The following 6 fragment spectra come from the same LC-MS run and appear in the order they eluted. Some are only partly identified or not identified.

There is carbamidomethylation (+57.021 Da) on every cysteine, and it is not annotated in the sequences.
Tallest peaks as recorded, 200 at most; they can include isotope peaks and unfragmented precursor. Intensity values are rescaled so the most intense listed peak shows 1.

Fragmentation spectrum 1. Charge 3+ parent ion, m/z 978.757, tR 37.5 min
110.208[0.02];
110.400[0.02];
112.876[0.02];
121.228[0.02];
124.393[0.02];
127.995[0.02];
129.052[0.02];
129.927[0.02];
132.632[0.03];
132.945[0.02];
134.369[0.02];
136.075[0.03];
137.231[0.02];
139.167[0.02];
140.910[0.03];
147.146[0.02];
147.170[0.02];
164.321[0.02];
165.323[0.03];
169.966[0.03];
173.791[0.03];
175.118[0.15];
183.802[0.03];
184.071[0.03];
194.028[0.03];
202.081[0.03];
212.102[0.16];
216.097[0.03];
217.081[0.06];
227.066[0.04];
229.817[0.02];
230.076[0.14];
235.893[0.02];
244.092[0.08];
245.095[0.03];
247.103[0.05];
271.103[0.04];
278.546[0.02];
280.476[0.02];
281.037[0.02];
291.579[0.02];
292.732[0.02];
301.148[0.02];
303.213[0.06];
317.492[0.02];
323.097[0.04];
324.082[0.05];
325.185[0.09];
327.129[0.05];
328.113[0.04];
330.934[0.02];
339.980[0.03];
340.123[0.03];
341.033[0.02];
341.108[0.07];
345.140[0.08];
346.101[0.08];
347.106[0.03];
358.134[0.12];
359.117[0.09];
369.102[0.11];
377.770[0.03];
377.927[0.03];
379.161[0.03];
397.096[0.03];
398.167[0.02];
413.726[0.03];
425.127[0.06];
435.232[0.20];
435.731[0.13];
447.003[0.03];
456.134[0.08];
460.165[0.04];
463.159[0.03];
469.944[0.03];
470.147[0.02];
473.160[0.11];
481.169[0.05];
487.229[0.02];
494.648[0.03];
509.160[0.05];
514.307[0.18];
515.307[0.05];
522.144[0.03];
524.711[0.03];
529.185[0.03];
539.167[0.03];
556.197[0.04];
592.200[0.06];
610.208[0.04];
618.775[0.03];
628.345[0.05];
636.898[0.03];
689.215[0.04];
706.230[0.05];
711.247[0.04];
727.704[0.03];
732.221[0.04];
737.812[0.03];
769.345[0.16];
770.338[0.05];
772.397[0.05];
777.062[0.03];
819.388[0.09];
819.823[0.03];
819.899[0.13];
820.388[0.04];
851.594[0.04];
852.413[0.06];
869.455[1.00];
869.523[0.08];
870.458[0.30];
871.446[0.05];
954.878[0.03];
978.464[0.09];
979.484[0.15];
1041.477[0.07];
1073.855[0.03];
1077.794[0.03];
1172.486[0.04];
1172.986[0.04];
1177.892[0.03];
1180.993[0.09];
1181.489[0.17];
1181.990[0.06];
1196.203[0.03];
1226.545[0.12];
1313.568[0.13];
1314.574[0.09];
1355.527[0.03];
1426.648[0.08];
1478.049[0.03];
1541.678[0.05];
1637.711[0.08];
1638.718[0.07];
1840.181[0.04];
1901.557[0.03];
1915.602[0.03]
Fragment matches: 175.118 is y1; 303.213 is y2; 514.307 is y4; 628.345 is y5; 772.397 is y7; 869.455 is y8; 435.232 is y8++; 819.899 is y16++; 327.129 is int NPN(deam); 345.140 is int QDT; 358.134 is int GQGD; 359.117 is int DQD; 379.161 is int YTN; 398.167 is int QGDP; 460.165 is int DQDT; 136.075 is imm(Y); 435.731 is y8++ M+1; 515.307 is y4 M+1; 870.458 is y8 M+1
Sequences that fit: {"(carb)-NDQDTWDYTNPN(deam)LSGQGDPGSNPNKR": "40%", "(carb)-NDQDTWDYTNPNLSGQ(deam)GDPGSNPNKR": "15%", "(carb)-NDQDTWDYTN(deam)PNLSGQGDPGSNPNKR": "10%", "(carb)-N(deam)DQDTWDYTNPNLSGQGDPGSNPNKR": "10%"}

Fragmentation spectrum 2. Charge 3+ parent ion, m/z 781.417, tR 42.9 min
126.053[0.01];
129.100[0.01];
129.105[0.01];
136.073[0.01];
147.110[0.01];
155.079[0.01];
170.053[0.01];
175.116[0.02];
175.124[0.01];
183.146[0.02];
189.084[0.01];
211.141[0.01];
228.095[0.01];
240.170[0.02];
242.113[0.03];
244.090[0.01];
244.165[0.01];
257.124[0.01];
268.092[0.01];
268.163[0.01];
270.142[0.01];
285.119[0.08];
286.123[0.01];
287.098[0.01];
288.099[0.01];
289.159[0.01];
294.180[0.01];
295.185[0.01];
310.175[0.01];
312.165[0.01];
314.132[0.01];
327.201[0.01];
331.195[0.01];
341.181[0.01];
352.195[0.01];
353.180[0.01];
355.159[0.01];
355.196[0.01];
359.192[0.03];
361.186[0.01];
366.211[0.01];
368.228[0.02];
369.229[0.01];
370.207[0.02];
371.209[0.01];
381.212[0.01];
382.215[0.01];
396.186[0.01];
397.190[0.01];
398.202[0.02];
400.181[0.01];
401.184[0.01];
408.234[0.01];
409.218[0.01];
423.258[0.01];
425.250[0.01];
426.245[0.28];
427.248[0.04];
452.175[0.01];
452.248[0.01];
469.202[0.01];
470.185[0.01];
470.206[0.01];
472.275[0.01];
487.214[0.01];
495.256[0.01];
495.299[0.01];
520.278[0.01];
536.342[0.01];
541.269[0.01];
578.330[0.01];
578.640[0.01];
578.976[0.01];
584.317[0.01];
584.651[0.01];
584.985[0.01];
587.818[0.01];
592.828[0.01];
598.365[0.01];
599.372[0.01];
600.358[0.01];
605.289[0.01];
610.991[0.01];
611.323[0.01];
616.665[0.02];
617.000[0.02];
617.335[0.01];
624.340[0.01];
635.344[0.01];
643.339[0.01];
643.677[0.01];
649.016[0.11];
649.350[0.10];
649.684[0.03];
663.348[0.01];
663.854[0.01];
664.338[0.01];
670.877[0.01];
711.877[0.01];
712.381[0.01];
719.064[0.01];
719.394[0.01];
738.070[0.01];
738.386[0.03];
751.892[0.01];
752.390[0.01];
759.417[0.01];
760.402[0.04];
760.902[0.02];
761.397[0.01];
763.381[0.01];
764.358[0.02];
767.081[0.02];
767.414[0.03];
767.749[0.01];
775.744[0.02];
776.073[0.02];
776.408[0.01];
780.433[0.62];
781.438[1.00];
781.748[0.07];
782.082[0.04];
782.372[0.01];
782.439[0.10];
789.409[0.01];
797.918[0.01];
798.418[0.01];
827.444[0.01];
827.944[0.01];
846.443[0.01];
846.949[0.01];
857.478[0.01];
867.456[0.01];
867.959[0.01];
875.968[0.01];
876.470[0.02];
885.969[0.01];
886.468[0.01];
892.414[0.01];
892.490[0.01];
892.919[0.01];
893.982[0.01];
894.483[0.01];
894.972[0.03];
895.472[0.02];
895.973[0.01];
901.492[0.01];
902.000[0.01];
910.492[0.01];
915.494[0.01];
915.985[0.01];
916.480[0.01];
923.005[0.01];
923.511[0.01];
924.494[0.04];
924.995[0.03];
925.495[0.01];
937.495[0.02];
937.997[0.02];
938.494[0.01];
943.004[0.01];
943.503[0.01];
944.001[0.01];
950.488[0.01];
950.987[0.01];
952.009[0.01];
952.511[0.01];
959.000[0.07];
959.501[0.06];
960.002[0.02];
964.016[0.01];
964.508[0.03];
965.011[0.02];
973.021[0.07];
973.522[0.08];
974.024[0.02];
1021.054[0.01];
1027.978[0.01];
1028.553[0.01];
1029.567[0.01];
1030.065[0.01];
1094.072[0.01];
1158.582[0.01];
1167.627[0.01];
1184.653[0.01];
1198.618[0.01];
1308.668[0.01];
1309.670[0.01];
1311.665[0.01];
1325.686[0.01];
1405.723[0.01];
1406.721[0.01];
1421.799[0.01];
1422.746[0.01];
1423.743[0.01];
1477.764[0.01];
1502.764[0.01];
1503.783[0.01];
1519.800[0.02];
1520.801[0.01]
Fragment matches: 175.116 is y1; 426.245 is y4; 541.269 is y5; 1184.653 is y11; 592.828 is y11++; 670.877 is y12++; 827.444 is y15++; 875.968 is y16++; 924.494 is y17++; 973.021 is y18++; 1029.567 is y19++; 719.064 is y20+++; 738.070 is y21+++; 285.119 is b3; 398.202 is b4; 495.256 is b5; 1158.582 is b11; 901.492 is b17++; 959.000 is b18++; 312.165 is y3-NH3; 408.234 is y4-H2O; 409.218 is y4-NH3; 876.470 is y8-NH3; 1167.627 is y11-NH3; 584.317 is y11-NH3++; 867.456 is y16-NH3++; 915.494 is y17-H2O++; 915.985 is y17-NH3++; 964.016 is y18-H2O++; 964.508 is y18-NH3++; 1021.054 is y19-NH3++; 170.053 is b2-H2O; 950.488 is b18-NH3++; 257.124 is a3; 370.207 is a4; 775.744 is parent-NH3+++; 211.141 is int PL; 268.163 is int GPL; 294.180 is int PPV; 314.132 is int PSE; 605.289 is int PPPPSE; 664.338 is int PPPSER; 286.123 is b3 M+1; 371.209 is a4 M+1; 427.248 is y4 M+1; 719.394 is y20+++ M+1; 776.073 is parent-NH3+++ M+1; 776.408 is parent-NH3+++ M+2; 827.944 is y15++ M+1; 867.959 is y16-NH3++ M+1; 902.000 is b17++ M+1; 916.480 is y17-NH3++ M+1; 924.995 is y17++ M+1; 925.495 is y17++ M+2; 950.987 is b18-NH3++ M+1; 959.501 is b18++ M+1; 960.002 is b18++ M+2; 965.011 is y18-NH3++ M+1; 973.522 is y18++ M+1; 974.024 is y18++ M+2; 1030.065 is y19++ M+1
Sequences that fit: {"(carb)-SGPLPPPPSERPPPPVRDPPGR": "90%"}
Modifications: carbamylation on the N-terminus
Protein match: WAS/WASL-interacting protein family member 1 (WIPF1, O43516)

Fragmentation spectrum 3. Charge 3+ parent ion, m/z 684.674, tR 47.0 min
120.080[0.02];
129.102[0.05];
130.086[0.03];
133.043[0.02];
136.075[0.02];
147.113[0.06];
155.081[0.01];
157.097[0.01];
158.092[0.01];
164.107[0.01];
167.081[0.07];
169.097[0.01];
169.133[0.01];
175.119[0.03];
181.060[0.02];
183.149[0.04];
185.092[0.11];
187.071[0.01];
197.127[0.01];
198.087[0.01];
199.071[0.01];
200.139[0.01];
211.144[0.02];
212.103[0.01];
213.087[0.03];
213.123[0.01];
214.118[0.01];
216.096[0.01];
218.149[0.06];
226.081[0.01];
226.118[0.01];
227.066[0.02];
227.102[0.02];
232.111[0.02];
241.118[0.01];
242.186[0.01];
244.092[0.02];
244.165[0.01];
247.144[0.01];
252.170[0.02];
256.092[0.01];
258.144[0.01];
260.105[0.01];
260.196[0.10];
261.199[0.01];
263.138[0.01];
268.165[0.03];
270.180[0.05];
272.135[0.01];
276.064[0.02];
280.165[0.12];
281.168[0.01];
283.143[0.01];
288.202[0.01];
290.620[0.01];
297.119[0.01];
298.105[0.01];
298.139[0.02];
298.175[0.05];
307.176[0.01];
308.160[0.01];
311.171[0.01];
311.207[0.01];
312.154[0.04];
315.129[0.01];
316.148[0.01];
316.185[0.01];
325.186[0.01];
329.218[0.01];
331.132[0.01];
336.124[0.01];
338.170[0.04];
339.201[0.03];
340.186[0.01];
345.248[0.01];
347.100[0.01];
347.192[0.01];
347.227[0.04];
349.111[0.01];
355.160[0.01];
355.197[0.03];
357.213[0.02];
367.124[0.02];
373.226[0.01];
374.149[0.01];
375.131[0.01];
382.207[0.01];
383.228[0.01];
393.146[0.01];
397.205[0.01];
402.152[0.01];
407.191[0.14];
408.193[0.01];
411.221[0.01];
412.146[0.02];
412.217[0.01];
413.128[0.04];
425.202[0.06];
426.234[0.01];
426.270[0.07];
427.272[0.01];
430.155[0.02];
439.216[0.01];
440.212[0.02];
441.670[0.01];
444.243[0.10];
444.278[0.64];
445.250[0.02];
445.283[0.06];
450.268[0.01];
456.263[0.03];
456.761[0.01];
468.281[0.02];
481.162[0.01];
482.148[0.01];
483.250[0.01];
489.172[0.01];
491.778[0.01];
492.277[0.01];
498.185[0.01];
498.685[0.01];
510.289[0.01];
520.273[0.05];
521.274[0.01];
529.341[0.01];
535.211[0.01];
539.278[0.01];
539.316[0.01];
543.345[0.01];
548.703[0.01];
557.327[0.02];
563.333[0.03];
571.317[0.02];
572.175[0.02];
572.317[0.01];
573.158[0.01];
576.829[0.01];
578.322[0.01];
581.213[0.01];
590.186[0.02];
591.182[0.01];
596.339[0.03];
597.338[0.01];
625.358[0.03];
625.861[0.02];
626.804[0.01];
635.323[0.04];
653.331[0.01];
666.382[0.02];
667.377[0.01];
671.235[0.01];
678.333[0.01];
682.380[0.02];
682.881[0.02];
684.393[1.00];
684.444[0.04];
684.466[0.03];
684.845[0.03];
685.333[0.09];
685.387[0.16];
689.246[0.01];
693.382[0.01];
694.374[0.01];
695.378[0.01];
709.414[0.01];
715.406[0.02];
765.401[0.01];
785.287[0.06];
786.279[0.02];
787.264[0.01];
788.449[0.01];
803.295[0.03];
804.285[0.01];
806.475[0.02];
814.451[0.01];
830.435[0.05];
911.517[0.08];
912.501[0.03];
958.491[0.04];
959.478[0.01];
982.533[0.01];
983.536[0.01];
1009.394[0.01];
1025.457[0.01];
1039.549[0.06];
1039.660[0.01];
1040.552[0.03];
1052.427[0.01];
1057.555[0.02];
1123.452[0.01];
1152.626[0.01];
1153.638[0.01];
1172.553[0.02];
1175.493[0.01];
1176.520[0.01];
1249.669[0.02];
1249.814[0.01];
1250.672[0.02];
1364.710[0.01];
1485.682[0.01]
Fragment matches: 147.113 is y1; 218.149 is y2; 347.192 is y3; 444.243 is y4; 557.327 is y5; 911.517 is y8; 456.263 is y8++; 491.778 is y9++; 576.829 is y11++; 625.358 is y12++; 682.380 is y13++; 244.092 is b2; 315.129 is b3; 430.155 is b4; 590.186 is b5; 803.295 is b7; 129.102 is y1-H2O; 130.086 is y1-NH3; 200.139 is y2-H2O; 426.234 is y4-H2O; 539.316 is y5-H2O; 226.081 is b2-H2O; 227.066 is b2-NH3; 297.119 is b3-H2O; 298.105 is b3-NH3; 412.146 is b4-H2O; 413.128 is b4-NH3; 572.175 is b5-H2O; 573.158 is b5-NH3; 785.287 is b7-H2O; 216.096 is a2; 226.118 is int GAP; 268.165 is int PLG; 298.139 is int APE; 311.171 is int VNP; 325.186 is int NPL; 339.201 is int PLGA; 340.186 is int LPE; 347.100 is int AN(deam)C; 355.160 is int GAPE; 355.197 is int PEK; 374.149 is int CVN; 375.131 is int N(deam)CV; 382.207 is int NPLG; 411.221 is int LPEA; 468.281 is int PEKL; 489.172 is int N(deam)CVN; 694.374 is int PEKLPE; 133.043 is imm(C(cam)); 445.250 is y4 M+1; 456.761 is y8++ M+1; 492.277 is y9++ M+1; 625.861 is y12++ M+1; 682.881 is y13++ M+1; 695.378 is int PEKLPE M+1
Sequences that fit: {"QDAN(deam)CVNPLGAPEKLPEAK": "98%"}
Modifications: deamidation on N4
Protein match: Receptor-type tyrosine-protein phosphatase C (PTPRC, P08575)

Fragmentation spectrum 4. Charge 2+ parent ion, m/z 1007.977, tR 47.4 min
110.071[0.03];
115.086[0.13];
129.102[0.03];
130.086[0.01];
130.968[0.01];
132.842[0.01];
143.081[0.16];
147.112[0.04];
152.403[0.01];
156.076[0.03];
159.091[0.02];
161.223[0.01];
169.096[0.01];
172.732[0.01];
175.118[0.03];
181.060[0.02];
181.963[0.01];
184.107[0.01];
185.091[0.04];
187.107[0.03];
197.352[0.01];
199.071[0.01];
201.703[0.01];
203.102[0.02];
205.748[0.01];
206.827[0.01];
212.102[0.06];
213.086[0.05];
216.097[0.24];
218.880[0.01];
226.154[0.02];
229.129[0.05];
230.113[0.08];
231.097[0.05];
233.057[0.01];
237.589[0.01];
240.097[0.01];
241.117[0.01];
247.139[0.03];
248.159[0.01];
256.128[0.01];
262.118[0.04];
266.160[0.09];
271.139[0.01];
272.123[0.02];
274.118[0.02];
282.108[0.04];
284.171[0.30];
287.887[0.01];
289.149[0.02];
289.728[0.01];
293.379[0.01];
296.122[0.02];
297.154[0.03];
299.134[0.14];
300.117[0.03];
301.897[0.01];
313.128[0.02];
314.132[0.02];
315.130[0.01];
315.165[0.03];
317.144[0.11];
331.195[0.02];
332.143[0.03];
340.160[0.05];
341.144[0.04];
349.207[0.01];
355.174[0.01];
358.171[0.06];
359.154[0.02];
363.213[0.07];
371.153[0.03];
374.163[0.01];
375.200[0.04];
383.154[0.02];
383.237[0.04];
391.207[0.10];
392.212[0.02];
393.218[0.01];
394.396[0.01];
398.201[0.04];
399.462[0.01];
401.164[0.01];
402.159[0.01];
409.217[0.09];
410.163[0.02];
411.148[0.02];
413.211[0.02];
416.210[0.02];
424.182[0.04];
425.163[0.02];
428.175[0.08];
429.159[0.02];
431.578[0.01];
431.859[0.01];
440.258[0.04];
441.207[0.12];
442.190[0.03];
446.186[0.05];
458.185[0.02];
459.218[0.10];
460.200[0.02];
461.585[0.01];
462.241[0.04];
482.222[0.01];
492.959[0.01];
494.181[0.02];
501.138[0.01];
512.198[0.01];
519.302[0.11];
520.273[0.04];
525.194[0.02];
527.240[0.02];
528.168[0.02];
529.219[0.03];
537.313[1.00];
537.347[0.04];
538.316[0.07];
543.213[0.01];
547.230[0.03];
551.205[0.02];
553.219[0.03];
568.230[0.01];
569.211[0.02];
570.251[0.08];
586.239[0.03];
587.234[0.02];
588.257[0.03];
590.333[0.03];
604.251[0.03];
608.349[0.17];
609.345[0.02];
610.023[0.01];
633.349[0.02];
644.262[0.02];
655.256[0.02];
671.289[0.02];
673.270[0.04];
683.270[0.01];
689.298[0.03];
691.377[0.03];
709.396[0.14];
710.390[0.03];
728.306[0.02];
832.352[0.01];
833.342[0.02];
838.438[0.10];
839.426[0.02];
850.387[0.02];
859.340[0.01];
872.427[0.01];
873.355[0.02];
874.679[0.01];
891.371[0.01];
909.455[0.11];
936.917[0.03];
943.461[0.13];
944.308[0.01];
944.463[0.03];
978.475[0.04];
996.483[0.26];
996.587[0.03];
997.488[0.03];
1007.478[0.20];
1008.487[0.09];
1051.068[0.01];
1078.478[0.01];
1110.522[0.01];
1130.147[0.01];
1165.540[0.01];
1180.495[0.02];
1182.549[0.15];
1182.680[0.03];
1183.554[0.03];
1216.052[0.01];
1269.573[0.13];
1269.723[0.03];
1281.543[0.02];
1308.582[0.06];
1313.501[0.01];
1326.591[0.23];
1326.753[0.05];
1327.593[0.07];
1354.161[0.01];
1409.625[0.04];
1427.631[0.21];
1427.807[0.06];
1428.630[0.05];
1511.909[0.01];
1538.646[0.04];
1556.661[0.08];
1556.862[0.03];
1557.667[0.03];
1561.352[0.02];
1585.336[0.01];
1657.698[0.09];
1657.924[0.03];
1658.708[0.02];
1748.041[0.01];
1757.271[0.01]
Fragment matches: 147.112 is y1; 284.171 is y2; 383.237 is y3; 440.258 is y4; 537.313 is y5; 608.349 is y6; 709.396 is y7; 838.438 is y8; 143.081 is b1; 230.113 is b2; 358.171 is b3; 459.218 is b4; 588.257 is b5; 129.102 is y1-H2O; 130.086 is y1-NH3; 266.160 is y2-H2O; 212.102 is b2-H2O; 340.160 is b3-H2O; 341.144 is b3-NH3; 441.207 is b4-H2O; 442.190 is b4-NH3; 570.251 is b5-H2O; 671.289 is b6-H2O; 115.086 is a1; 299.134 is int SQT-H2O; 314.132 is int TET-H2O; 317.144 is int SQT; 332.143 is int TET; 359.154 is int QTE; 391.207 is int PGVH; 446.186 is int SQTE; 460.200 is int QTET; 110.071 is imm(H); 159.091 is imm(W); 392.212 is int PGVH M+1; 538.316 is y5 M+1
Sequences that fit: {"(carb)-VSQTETGSWSAETAPGVHK": "99%"}
Modifications: carbamylation on the N-terminus
Protein match: SH2 domain-containing protein 1A (SH2D1A, O60880)

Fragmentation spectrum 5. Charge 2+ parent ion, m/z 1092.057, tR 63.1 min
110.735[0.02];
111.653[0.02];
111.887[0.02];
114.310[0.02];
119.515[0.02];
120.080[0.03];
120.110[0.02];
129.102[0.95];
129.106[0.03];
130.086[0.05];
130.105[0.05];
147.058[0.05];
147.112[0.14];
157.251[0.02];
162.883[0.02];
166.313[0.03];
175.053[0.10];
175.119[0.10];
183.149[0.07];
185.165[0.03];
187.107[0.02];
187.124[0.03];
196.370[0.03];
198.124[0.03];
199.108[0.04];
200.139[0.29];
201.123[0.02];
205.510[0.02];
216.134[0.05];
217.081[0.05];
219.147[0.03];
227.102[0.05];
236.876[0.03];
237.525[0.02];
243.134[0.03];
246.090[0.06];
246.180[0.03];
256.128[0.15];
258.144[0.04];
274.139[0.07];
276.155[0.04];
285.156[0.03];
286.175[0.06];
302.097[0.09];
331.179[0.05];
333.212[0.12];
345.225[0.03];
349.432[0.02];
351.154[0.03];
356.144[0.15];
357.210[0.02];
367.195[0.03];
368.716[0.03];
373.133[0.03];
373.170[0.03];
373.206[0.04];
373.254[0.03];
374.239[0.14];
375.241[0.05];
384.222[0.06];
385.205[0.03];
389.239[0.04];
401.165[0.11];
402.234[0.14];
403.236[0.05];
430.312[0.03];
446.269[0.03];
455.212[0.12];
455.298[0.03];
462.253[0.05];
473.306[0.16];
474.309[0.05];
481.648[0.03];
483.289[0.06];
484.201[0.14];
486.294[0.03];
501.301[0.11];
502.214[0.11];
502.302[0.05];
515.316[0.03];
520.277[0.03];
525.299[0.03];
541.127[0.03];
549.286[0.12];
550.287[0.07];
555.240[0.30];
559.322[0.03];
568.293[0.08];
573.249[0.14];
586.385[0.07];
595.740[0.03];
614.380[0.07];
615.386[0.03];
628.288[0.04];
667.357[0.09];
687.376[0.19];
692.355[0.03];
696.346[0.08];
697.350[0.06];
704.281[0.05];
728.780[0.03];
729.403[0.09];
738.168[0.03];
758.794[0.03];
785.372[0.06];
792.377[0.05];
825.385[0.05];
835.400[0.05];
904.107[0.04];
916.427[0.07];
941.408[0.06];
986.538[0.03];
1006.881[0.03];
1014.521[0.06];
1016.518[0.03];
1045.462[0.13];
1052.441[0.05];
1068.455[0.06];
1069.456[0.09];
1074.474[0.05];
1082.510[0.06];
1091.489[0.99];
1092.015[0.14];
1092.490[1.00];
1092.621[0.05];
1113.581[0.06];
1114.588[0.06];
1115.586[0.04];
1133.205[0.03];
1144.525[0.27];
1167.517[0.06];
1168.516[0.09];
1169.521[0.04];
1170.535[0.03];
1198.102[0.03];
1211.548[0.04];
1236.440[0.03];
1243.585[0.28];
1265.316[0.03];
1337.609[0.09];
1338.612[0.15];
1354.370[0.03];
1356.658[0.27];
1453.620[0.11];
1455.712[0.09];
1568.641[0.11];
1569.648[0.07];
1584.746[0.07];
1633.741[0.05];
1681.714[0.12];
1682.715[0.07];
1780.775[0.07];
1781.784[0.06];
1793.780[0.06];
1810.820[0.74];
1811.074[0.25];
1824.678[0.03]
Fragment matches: 175.119 is y1; 373.254 is y3; 559.322 is y5; 687.376 is y6; 520.277 is b9++; 1810.820 is b16; 785.372 is y7-NH3
Sequences that fit: {"(ac)-MAKPEEVLVVENDQGEVVR": "60%"}

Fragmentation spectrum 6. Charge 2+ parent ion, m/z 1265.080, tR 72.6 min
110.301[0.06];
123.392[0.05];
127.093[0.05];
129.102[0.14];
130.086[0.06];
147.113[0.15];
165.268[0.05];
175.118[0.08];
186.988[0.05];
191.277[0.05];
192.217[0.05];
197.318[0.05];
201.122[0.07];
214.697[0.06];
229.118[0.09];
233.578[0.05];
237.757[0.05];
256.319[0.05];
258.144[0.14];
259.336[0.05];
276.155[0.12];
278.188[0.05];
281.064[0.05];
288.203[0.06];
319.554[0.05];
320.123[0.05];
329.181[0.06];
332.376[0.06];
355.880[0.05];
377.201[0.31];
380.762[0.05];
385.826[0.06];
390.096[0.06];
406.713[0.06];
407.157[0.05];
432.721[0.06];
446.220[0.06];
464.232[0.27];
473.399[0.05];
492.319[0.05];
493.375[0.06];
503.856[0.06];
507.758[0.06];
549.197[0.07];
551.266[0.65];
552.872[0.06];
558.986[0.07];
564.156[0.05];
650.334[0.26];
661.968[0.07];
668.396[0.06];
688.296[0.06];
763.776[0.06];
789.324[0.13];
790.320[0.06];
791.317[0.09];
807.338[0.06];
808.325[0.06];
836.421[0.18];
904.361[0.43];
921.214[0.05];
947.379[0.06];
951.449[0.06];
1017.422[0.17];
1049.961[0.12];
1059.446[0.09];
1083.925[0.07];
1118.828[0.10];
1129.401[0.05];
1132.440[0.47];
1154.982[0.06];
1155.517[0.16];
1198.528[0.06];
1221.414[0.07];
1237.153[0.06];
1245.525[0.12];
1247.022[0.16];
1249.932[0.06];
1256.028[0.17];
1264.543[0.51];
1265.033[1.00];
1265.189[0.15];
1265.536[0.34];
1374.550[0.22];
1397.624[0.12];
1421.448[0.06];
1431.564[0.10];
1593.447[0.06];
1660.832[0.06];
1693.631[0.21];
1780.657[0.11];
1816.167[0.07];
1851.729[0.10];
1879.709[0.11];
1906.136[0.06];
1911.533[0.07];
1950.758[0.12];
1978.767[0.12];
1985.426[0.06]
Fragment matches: 147.113 is y1; 276.155 is y2; 377.201 is y3; 464.232 is y4; 551.266 is y5; 650.334 is y6; 229.118 is b2; 904.361 is b8; 129.102 is y1-H2O; 130.086 is y1-NH3; 258.144 is y2-H2O; 446.220 is y4-H2O; 201.122 is a2; 320.123 is int GFD; 407.157 is int GFDS
Sequences that fit: {"DLSDRSN(deam)DIDLEGFDSVVSSTEK": "99%"}
Modifications: deamidation on N7
Protein match: SH3 domain-containing kinase-binding protein 1 (SH3KBP1, Q96B97)

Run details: Sample source (organism): Homo sapiens. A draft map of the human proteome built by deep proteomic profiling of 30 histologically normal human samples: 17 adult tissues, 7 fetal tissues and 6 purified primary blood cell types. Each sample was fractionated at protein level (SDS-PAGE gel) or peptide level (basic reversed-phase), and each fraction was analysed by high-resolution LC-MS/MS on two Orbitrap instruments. Proteins were proteolysed with trypsin. Precursors were fragmented using HCD.